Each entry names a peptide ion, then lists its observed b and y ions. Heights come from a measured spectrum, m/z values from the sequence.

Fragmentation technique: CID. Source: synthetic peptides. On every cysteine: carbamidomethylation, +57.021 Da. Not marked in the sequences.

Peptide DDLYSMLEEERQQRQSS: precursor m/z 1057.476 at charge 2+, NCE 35
(321.14 1) [y3]
(344.15 1) [b3]
(477.24 2) [y4]
(507.21 2) [b4]
(509.75 4) [y8^2]
(574.28 6) [y9^2]
(594.24 1) [b5]
(605.30 2) [y5]
(638.80 1) [y10^2]
(691.30 1) [b11^2]
(695.34 2) [y11^2]
(725.28 2) [b6]
(733.36 4) [y6]
(755.33 1) [b12^2]
(760.86 3) [y12^2]
(804.38 4) [y13^2]
(819.36 1) [b13^2]
(838.37 4) [b7]
(885.91 3) [y14^2]
(889.46 13) [y7]
(897.41 11) [b14^2]
(942.45 85) [y15^2]
(961.44 5) [b15^2]
(967.41 4) [b8]
(999.96 100) [y16^2]
(1004.96 16) [b16^2]
(1018.50 12) [y8]
(1096.45 1) [b9]
(1147.55 4) [y9]
(1225.49 2) [b10]
(1276.59 1) [y10]
(1381.59 4) [b11]
(1389.67 1) [y11]
(1509.65 2) [b12]
(1520.71 1) [y12]
(1607.74 1) [y13]
(1637.71 2) [b13]
(1770.81 1) [y14]
(1793.81 1) [b14]

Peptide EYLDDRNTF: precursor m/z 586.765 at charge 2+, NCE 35
(166.09 5) [y1]
(267.13 16) [y2]
(269.14 1) [y4^2]
(293.11 24) [b2]
(381.18 3) [y3]
(384.17 1) [y6^2]
(406.20 8) [b3]
(440.71 37) [y7^2]
(453.70 2) [b7^2]
(504.23 69) [b8^2]
(521.22 7) [b4]
(522.24 6) [y8^2]
(537.28 26) [y4]
(636.25 4) [b5]
(652.30 45) [y5]
(767.33 100) [y6]
(792.35 3) [b6]
(880.42 55) [y7]
(906.40 6) [b7]
(1007.44 13) [b8]
(1043.48 1) [y8]

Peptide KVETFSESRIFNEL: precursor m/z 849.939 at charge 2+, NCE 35
(261.14 2) [y2]
(357.21 8) [b3]
(375.19 8) [y3]
(411.21 1) [b7^2]
(458.26 4) [b4]
(504.26 6) [y8^2]
(522.26 7) [y4]
(532.77 6) [b9^2]
(547.78 1) [y9^2]
(589.31 6) [b10^2]
(605.33 13) [b5]
(621.31 2) [y10^2]
(635.34 4) [y5]
(662.85 19) [b11^2]
(692.36 7) [b6]
(719.87 37) [b12^2]
(736.36 5) [y12^2]
(784.39 100) [b13^2]
(785.89 10) [y13^2]
(791.44 16) [y6]
(821.40 28) [b7]
(878.47 53) [y7]
(908.44 5) [b8]
(1007.52 20) [y8]
(1064.54 22) [b9]
(1094.55 71) [y9]
(1177.62 33) [b10]
(1241.62 36) [y10]
(1324.69 26) [b11]
(1342.66 44) [y11]
(1438.73 4) [b12]
(1471.71 45) [y12]
(1567.78 1) [b13]
(1570.77 20) [y13]

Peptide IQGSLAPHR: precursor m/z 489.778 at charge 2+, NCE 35
(175.12 7) [y1]
(242.15 23) [b2]
(297.18 1) [y5^2]
(299.17 5) [b3]
(312.18 1) [y2]
(340.70 2) [y6^2]
(369.21 9) [y7^2]
(386.20 6) [b4]
(402.72 2) [b8^2]
(409.23 32) [y3]
(433.24 19) [y8^2]
(480.27 100) [y4]
(499.29 2) [b5]
(570.32 8) [b6]
(593.35 9) [y5]
(667.38 1) [b7]
(680.38 5) [y6]
(737.41 83) [y7]
(804.44 7) [b8]
(865.46 2) [y8]

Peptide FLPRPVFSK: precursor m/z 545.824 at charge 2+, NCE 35
(234.14 9) [y2]
(261.16 9) [b2]
(289.17 1) [y5^2]
(358.21 1) [b3]
(367.22 1) [y6^2]
(381.21 8) [y3]
(415.75 100) [y7^2]
(429.26 1) [b7^2]
(472.29 10) [y8^2]
(472.77 10) [b8^2]
(480.28 3) [y4]
(514.31 8) [b4]
(577.33 6) [y5]
(611.37 1) [b5]
(710.43 11) [b6]
(733.44 2) [y6]
(830.49 98) [y7]
(857.50 20) [b7]
(943.57 1) [y8]
(944.54 13) [b8]